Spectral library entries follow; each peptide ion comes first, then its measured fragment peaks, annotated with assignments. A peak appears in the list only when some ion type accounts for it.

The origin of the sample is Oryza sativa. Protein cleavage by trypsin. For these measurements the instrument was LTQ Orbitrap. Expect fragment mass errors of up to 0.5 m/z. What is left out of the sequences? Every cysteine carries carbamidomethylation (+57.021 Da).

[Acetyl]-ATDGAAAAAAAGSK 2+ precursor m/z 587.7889
	578.5:100.0 p-H2O++
	504.3:62.3 y6
	433.4:61.7 y5
	362.2:56.7 y4
	717.5:55.5 y9
	575.3:52.2 y7
	458.1:44.2 b5
	291.2:43.2 y3
	646.4:38.5 y8
	600.0:32.2 b7
	387.2:24.8 b4
	788.4:16.0 y10
	416.3:15.8 y5-NH3
	531.2:13.1 y13++
	234.2:13.1 y2
	941.5:11.0 b12
	1028.2:9.5 b13
	572.2:9.4 a7
	487.0:7.9 y6-NH3
Match probability: 99%